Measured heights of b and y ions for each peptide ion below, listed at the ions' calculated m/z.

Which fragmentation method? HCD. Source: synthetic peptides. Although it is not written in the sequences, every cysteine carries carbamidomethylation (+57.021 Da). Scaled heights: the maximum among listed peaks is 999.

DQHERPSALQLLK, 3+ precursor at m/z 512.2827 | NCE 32
147.1128:405 [y1]
244.0928:113 [b2]
260.1969:160 [y2]
307.7154:9 [y5++]
333.6513:69 [b5++]
373.2809:52 [y3]
381.1517:85 [b3]
425.6937:18 [b7++]
435.2764:19 [y8++]
461.2123:115 [b8++]
501.3395:23 [y4]
510.1943:36 [b4]
513.3269:128 [y9++]
517.7543:237 [b9++]
577.8482:403 [y10++]
581.7836:999 [b10++]
614.4236:34 [y5]
638.3256:221 [b11++]
646.3777:851 [y11++]
666.2954:38 [b5]
685.4607:27 [y6]
694.8677:19 [b12++]
710.4070:9 [y12++]
772.4927:29 [y7]
869.5455:62 [y8]
921.4173:29 [b8]
1034.5013:92 [b9]
1162.5599:72 [b10]
1275.6440:28 [b11]

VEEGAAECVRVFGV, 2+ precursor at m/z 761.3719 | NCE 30
118.0863:23 [y1]
175.1077:125 [y2]
229.1183:900 [b2]
322.1761:97 [y3]
358.1609:124 [b3]
415.1823:63 [b4]
418.7260:8 [y7++]
421.2445:19 [y4]
486.2195:64 [b5]
551.2533:69 [b10++]
557.2566:40 [b6]
577.3456:355 [y5]
600.7875:21 [b11++]
647.3165:9 [y12++]
676.4141:210 [y6]
686.2991:18 [b7]
711.8377:8 [y13++]
836.4447:590 [y7]
846.3298:9 [b8]
965.4873:686 [y8]
1036.5244:999 [y9]
1101.4994:121 [b10]
1107.5615:276 [y10]
1164.5830:667 [y11]
1200.5677:94 [b11]
1293.6256:559 [y12]
1347.6361:23 [b12]
1404.6576:53 [b13]
1422.6682:62 [y13]

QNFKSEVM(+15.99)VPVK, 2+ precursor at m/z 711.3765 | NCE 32
147.1128:372 [y1]
243.1088:281 [b2]
246.1812:90 [y2]
343.2340:999 [y3]
390.1772:73 [b3]
442.3024:119 [y4]
490.7289:59 [b8++]
516.7916:63 [y9++]
589.3378:66 [y5]
647.3472:79 [y11++]
688.4062:97 [y6]
734.3468:46 [b6]
817.4488:109 [y7]
833.4152:62 [b7]
904.4808:448 [y8]
1032.5758:135 [y9]
1079.5190:28 [b9]
1179.6442:123 [y10]

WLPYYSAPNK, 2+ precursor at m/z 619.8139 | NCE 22
147.1128:8 [y1]
300.1707:356 [b2]
358.2085:27 [y3]
397.2234:3 [b3]
429.2456:13 [y4]
470.2322:999 [y8++]
516.2776:23 [y5]
526.7742:24 [y9++]
560.2867:3 [b4]
679.3409:49 [y6]
723.3501:5 [b5]
810.3821:5 [b6]
842.4043:29 [y7]
881.4192:4 [b7]
939.4570:877 [y8]
1052.5411:9 [y9]

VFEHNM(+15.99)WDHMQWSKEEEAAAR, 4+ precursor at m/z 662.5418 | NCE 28
175.1190:184 [y1]
247.1441:525 [b2]
317.1932:146 [y3]
388.2303:633 [y4]
513.2456:139 [b4]
517.2729:581 [y5]
524.9123:333 [y13+++]
563.2546:114 [y14+++]
588.7858:156 [y10++]
646.3155:720 [y6]
652.8151:179 [y11++]
667.9506:112 [b15+++]
672.2684:303 [b10++]
712.3072:519 [y17+++]
718.3354:332 [y12++]
757.9935:713 [y18+++]
775.3581:702 [y7]
786.8648:129 [y13++]
801.0077:439 [y19+++]
801.3370:999 [b19+++]
850.0305:449 [y20+++]
1075.4302:135 [b8]

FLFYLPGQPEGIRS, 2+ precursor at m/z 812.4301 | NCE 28
261.1598:210 [b2]
408.2282:225 [b3]
432.2565:25 [y4]
470.7460:105 [y9++]
527.2880:65 [y10++]
561.2991:3 [y5]
571.2915:144 [b4]
608.8196:3 [y11++]
658.3519:115 [y6]
682.3539:8 [y12++]
684.3755:62 [b5]
738.8959:1 [y13++]
781.4283:4 [b6]
786.4105:11 [y7]
843.4319:38 [y8]
940.4847:999 [y9]
966.5084:12 [b8]
1053.5687:115 [y10]
1192.6038:1 [b10]
1216.6321:76 [y11]
1363.7004:43 [y12]

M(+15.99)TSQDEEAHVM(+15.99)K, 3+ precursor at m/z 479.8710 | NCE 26
147.1128:100 [y1]
249.0903:255 [b2]
265.6414:66 [y4++]
294.1482:97 [y2]
301.1600:150 [y5++]
336.1224:23 [b3]
365.6812:74 [y6++]
393.2166:132 [y3]
430.2025:148 [y7++]
487.7160:407 [y8++]
523.1982:11 [b9++]
530.2755:193 [y4]
551.7453:227 [y9++]
572.7324:12 [b10++]
579.2079:50 [b5]
595.2614:999 [y10++]
601.3126:144 [y5]
645.7852:231 [y11++]
708.2505:22 [b6]
730.3552:120 [y6]
837.2931:10 [b7]
859.3978:72 [y7]
908.3302:8 [b8]
974.4247:200 [y8]
1102.4834:9 [y9]

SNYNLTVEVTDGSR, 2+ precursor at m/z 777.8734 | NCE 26
202.0822:282 [b2]
319.1725:101 [y3]
365.1456:180 [b3]
479.1885:104 [b4]
535.2471:135 [y5]
592.2725:216 [b5]
634.3155:227 [y6]
693.3203:82 [b6]
763.3581:555 [y7]
862.4265:336 [y8]
963.4742:999 [y9]
1076.5582:163 [y10]
1190.6012:264 [y11]
1353.6644:102 [y12]